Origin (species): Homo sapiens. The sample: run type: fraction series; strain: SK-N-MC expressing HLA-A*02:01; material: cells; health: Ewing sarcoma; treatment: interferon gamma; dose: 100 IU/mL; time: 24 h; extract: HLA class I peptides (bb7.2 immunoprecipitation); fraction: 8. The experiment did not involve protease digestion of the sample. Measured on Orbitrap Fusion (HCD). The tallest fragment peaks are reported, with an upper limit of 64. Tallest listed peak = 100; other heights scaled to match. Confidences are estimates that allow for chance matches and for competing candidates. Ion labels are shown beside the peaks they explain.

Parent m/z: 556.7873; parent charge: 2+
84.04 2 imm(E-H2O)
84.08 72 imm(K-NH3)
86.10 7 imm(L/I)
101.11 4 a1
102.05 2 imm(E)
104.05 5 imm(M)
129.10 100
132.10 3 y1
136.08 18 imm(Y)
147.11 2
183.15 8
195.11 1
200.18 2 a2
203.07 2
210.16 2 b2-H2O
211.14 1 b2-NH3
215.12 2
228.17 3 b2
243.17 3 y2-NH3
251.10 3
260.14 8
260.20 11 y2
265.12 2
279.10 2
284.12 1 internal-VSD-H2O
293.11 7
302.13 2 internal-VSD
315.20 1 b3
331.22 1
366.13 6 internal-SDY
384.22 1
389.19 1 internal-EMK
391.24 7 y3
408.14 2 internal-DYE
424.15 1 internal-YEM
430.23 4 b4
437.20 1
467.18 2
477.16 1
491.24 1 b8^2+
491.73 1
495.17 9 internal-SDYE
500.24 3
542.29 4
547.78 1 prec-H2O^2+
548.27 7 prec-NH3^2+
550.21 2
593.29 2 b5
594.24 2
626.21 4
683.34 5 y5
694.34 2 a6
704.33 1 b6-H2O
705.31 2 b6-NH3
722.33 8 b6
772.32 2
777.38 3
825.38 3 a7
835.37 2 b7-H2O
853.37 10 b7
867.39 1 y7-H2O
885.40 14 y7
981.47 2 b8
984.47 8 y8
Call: KVSDYEMKL
Confidence: 99%
Theoretical neutral mass: 1111.5583 Da
Explained intensity: 60%
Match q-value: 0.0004
Protein: Proliferating cell nuclear antigen (PCNA, P12004)
Protein positions: 110-118
Protein's organism: Homo sapiens
Order not fixed by the main ion series: none